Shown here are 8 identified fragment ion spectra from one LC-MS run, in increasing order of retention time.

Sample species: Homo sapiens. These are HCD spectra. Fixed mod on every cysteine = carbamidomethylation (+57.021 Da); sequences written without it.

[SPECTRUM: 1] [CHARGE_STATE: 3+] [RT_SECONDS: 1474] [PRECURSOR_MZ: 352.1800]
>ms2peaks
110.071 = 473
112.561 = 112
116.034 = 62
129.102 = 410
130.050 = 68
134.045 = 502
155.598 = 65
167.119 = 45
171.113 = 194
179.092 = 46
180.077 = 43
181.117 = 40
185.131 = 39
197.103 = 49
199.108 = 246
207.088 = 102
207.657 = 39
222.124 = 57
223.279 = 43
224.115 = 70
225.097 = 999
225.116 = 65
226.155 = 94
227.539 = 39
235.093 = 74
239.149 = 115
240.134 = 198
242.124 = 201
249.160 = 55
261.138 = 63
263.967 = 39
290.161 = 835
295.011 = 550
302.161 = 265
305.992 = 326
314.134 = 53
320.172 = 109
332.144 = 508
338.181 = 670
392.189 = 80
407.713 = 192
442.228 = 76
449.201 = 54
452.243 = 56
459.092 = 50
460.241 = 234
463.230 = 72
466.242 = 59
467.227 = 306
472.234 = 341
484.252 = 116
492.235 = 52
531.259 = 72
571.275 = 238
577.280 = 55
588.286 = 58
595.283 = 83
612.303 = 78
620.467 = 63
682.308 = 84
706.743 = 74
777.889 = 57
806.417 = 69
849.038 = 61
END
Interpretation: HSLEQKPTD
Estimated probability: 90%
Interpreted peaks: imm(H) = 110.07; y1-H2O+ = 116.03; y1+ = 134.05; int. PT-CO = 171.11; a2+ = 197.10; int. PT = 199.11; b2-H2O+ = 207.09; b2+ = 225.10; int. KP = 226.16; y2+ = 235.09; y3-H2O+ = 314.13; b3-H2O+ = 320.17; y3+ = 332.14; b3+ = 338.18; y4-H2O+ = 442.23; b8-H2O++ = 452.24; y4+ = 460.24; b4+ = 467.23; y5-NH3+ = 571.28; b5-H2O+ = 577.28; b5+ = 595.28

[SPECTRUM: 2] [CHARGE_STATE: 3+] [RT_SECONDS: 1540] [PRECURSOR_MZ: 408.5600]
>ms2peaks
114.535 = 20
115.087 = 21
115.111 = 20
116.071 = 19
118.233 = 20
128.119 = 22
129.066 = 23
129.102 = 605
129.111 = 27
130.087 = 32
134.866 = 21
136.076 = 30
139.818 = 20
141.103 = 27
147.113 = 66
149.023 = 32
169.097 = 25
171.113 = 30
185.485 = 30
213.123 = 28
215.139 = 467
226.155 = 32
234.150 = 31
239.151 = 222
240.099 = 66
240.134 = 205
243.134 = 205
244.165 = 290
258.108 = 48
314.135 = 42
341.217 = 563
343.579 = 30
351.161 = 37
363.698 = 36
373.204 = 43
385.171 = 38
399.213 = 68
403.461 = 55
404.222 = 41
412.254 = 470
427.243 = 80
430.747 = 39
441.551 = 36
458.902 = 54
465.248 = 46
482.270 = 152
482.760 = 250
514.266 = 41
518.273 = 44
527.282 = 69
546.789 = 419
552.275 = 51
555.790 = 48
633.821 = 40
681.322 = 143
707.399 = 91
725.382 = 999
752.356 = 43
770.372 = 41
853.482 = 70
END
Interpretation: LEQKPTDAPPK
Estimated probability: 99%
Interpreted peaks: y1-H2O+ = 129.10; y1-NH3+ = 130.09; int. AP-CO = 141.10; y1+ = 147.11; int. AP = 169.10; y3++ = 171.11; a2+ = 215.14; y2-H2O+ = 226.16; int. EQ-H2O = 240.10; b2+ = 243.13; y2+ = 244.17; int. EQ = 258.11; int. PTD = 314.14; y3+ = 341.22; int. PTDA = 385.17; y4+ = 412.25; y8++ = 427.24; y9-NH3++ = 482.76; y5+ = 527.28; y10-H2O++ = 546.79; y10++ = 555.79; y7+ = 725.38; y8+ = 853.48

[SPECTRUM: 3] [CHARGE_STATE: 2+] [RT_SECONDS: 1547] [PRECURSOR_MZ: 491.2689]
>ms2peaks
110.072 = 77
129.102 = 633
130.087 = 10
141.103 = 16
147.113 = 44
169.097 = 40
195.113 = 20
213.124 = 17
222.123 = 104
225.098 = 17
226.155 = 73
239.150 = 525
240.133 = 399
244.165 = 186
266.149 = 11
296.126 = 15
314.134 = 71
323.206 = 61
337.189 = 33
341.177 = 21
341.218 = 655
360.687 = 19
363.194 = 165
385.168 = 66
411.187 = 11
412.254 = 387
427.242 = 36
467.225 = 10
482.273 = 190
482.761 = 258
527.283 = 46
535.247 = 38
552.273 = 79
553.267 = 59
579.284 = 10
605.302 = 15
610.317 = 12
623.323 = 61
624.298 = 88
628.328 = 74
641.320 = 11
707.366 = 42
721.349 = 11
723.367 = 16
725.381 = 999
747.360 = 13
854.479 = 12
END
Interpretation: QKPTDAPPK
Estimated probability: 99%
Interpreted peaks: y1-H2O+ = 129.10; y1-NH3+ = 130.09; int. AP-CO = 141.10; y1+ = 147.11; int. AP = 169.10; int. PP = 195.11; y2-H2O+ = 226.16; b2-H2O+ = 239.15; b2-NH3+ = 240.13; y2+ = 244.17; int. APP = 266.15; int. PTD-H2O = 296.13; int. PTD = 314.13; y3-H2O+ = 323.21; b3-NH3+ = 337.19; y3+ = 341.22; b7-H2O++ = 360.69; y7++ = 363.19; int. PTDA = 385.17; y4+ = 412.25; y8++ = 427.24; precursor-NH3++ = 482.76; y5+ = 527.28; b5-H2O+ = 552.27; y6-H2O+ = 610.32; b6-NH3+ = 624.30; y6+ = 628.33; b6+ = 641.32; y7-H2O+ = 707.37; b7-NH3+ = 721.35; y7+ = 725.38

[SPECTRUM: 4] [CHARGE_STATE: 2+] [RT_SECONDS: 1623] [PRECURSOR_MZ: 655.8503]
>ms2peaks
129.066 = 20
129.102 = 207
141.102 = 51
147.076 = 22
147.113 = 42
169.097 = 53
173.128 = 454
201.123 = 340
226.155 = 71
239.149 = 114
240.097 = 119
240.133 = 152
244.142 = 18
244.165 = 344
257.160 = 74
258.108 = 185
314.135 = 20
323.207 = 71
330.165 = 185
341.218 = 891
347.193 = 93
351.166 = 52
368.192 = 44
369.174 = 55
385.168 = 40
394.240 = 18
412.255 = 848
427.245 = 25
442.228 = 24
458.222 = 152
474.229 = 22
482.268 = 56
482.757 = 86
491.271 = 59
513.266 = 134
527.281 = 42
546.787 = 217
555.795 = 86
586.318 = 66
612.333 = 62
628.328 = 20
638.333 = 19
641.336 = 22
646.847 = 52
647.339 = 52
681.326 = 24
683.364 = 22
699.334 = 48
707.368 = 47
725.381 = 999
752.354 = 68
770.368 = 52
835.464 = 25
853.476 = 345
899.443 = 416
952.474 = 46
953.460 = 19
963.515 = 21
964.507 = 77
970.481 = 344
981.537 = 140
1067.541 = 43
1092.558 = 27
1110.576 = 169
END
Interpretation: SLEQKPTDAPPK
Estimated probability: 99%
Interpreted peaks: y1-H2O+ = 129.10; int. AP-CO = 141.10; y1+ = 147.11; int. AP = 169.10; a2+ = 173.13; b2+ = 201.12; y2-H2O+ = 226.16; int. EQ-H2O = 240.10; y2+ = 244.17; int. QK = 257.16; int. EQ = 258.11; int. PTD = 314.14; y3-H2O+ = 323.21; b3+ = 330.17; y3+ = 341.22; y4+ = 412.26; y8++ = 427.25; int. KPTD = 442.23; b4+ = 458.22; y9-H2O++ = 482.27; y9-NH3++ = 482.76; y9++ = 491.27; y5+ = 527.28; y10-H2O++ = 546.79; y10++ = 555.80; b5+ = 586.32; y11++ = 612.33; y6+ = 628.33; precursor-H2O++ = 646.85; precursor-NH3++ = 647.34; b6+ = 683.36; y7-H2O+ = 707.37; y7+ = 725.38; y8-H2O+ = 835.46; y8+ = 853.48; b8+ = 899.44; b9-H2O+ = 952.47; b9-NH3+ = 953.46; y9-H2O+ = 963.52; y9-NH3+ = 964.51; b9+ = 970.48; y9+ = 981.54; b10+ = 1067.54; y10-H2O+ = 1092.56; y10+ = 1110.58

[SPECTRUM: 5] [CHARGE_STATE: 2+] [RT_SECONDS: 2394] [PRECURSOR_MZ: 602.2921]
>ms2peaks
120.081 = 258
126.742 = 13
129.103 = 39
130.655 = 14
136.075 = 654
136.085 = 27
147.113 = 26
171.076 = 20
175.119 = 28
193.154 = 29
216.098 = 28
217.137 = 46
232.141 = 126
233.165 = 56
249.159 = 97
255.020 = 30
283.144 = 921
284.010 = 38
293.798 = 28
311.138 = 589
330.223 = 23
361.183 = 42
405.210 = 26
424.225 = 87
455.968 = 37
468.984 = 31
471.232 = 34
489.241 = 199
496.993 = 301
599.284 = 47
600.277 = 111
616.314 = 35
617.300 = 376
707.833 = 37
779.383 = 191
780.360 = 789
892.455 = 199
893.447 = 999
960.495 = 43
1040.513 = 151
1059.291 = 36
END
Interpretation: YFLYQQQ(deam)GR
Estimated probability: 98%
Interpreted peaks: imm(F) = 120.08; imm(Y) = 136.08; y1+ = 175.12; y2+ = 232.14; a2+ = 283.14; b2+ = 311.14; y3+ = 361.18; int. LYQ = 405.21; b3+ = 424.23; y4-H2O+ = 471.23; y4+ = 489.24; y5-NH3+ = 600.28; y5+ = 617.30; y6+ = 780.36; y7+ = 893.45; y8+ = 1040.51

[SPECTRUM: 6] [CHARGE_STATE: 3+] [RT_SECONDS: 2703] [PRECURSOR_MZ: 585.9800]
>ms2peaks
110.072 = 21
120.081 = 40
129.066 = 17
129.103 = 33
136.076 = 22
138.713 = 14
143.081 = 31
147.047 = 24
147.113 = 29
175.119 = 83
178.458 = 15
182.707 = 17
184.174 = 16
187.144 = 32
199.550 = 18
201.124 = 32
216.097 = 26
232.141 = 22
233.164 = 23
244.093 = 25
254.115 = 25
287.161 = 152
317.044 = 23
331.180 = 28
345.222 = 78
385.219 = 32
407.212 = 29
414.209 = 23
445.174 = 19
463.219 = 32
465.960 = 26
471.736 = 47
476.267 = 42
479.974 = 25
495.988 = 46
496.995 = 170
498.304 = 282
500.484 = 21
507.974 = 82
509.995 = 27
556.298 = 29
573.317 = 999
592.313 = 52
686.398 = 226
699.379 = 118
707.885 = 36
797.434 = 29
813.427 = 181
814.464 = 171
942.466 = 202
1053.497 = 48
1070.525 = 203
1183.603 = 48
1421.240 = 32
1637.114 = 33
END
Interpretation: RDLISNNEQLPMLGR
Estimated probability: 90%
Interpreted peaks: y1+ = 175.12; int. IS = 201.12; int. NE-CO = 216.10; y2+ = 232.14; int. NE = 244.09; y5++ = 287.16; y3+ = 345.22; b3+ = 385.22; b7++ = 407.21; b8-NH3++ = 463.22; b8++ = 471.74; y4+ = 476.27; b4+ = 498.30; y5-NH3+ = 556.30; y5+ = 573.32; b10++ = 592.31; y6+ = 686.40; b6+ = 699.38; y7-NH3+ = 797.43; b7+ = 813.43; y7+ = 814.46; b8+ = 942.47; b9-NH3+ = 1053.50; b9+ = 1070.53; b10+ = 1183.60

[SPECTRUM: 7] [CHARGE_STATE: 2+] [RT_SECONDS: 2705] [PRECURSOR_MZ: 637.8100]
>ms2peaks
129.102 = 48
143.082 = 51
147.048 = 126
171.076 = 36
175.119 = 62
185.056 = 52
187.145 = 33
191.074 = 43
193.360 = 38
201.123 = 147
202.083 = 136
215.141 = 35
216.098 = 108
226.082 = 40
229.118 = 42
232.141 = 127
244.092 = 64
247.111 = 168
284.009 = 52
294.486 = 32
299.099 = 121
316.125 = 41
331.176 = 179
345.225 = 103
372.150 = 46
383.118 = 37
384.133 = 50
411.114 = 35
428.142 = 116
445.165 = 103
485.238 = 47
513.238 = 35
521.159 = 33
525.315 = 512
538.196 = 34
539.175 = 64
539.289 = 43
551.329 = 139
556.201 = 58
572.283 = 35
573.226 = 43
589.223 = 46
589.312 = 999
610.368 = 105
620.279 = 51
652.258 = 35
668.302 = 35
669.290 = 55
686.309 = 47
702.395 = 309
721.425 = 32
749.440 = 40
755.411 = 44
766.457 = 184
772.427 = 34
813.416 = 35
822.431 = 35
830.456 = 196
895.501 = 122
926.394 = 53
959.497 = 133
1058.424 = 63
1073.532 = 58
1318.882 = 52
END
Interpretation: SNNEQLPM(ox)LGR
Estimated probability: 99%
Interpreted peaks: y1+ = 175.12; b2-NH3+ = 185.06; b2+ = 202.08; int. NE-CO = 216.10; int. NE-H2O = 226.08; y2+ = 232.14; int. NE = 244.09; b3-NH3+ = 299.10; b3+ = 316.13; y3+ = 345.23; int. NEQ = 372.15; b4-NH3+ = 428.14; b4+ = 445.17; int. NEQL = 485.24; y5-CH4SO+ = 525.32; b5-NH3+ = 556.20; y5-NH3+ = 572.28; b5+ = 573.23; y5+ = 589.31; b6-H2O+ = 668.30; b6-NH3+ = 669.29; b6+ = 686.31; y6+ = 702.40; y7-CH4SO+ = 766.46; y7+ = 830.46; y8-CH4SO+ = 895.50; y8+ = 959.50; y9+ = 1073.53

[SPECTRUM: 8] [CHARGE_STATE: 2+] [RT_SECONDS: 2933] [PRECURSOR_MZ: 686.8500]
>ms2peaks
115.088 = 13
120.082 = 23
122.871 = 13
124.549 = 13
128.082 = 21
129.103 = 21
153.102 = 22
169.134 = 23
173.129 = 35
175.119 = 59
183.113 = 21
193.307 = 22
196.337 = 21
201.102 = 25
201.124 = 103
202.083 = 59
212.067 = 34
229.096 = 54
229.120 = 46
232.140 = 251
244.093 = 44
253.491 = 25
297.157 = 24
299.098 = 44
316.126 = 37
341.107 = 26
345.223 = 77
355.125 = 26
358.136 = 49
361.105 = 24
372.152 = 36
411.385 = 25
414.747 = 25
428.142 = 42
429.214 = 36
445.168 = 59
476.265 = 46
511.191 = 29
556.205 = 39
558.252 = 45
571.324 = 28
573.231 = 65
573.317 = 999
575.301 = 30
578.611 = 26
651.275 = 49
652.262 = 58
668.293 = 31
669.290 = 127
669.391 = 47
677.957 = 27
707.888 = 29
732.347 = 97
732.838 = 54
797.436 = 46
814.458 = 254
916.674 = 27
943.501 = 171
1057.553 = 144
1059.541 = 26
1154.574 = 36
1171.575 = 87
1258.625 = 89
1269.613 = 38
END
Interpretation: ISNNEQLPMLGR as its M+1 isotope
Estimated probability: 90%
Interpreted peaks: a2+ = 173.13; y1+ = 175.12; b2-H2O+ = 183.11; b2+ = 201.12; int. SN = 202.08; y2+ = 232.14; int. NE = 244.09; b3-H2O+ = 297.16; int. SNN = 316.13; y3+ = 345.22; int. NNE = 358.14; int. NEQ = 372.15; b4+ = 429.21; int. SNNE = 445.17; y4+ = 476.27; b5+ = 558.25; y5+ = 573.32; b6-H2O+ = 668.29; b6-NH3+ = 669.29; y7-NH3+ = 797.44; y7+ = 814.46; y8+ = 943.50; y9+ = 1057.55; y10-NH3+ = 1154.57; y10+ = 1171.58; y11+ = 1258.63